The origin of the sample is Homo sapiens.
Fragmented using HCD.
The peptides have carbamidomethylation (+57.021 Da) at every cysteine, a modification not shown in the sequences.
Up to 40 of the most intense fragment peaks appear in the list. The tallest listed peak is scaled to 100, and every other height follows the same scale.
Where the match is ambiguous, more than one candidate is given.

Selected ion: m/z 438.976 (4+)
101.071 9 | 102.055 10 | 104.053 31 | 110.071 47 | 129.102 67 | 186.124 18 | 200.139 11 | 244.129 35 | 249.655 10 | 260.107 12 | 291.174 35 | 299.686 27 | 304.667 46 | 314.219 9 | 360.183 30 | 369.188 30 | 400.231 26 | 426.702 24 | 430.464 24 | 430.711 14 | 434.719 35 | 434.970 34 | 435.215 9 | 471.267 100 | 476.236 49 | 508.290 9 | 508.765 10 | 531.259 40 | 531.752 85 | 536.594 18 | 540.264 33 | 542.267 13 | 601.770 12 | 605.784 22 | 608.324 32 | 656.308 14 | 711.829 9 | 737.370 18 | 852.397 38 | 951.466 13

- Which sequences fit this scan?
  KGKQTMQVDEHARPQ - confident

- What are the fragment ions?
  101.071 Q immonium, 102.055 E immonium, 104.053 M immonium, 110.071 H immonium, 186.124 b2, 244.129 y2, 260.107 MQ internal, 304.667 y5^2+, 314.219 b3, 360.183 y6-H2O^2+, 369.188 y6^2+, 400.231 y3, 426.702 y7^2+, 434.719 precursor-NH3^4+, 434.970 precursor-NH3^4+ isotope, 471.267 y4, 476.236 y8^2+, 508.765 b9^2+, 531.259 y9-H2O^2+, 531.752 y9-NH3^2+, 540.264 y9^2+, 542.267 y14^3+, 605.784 y10^2+, 608.324 y5, 656.308 y11^2+, 711.829 y12-NH3^2+, 737.370 y6, 852.397 y7, 951.466 y8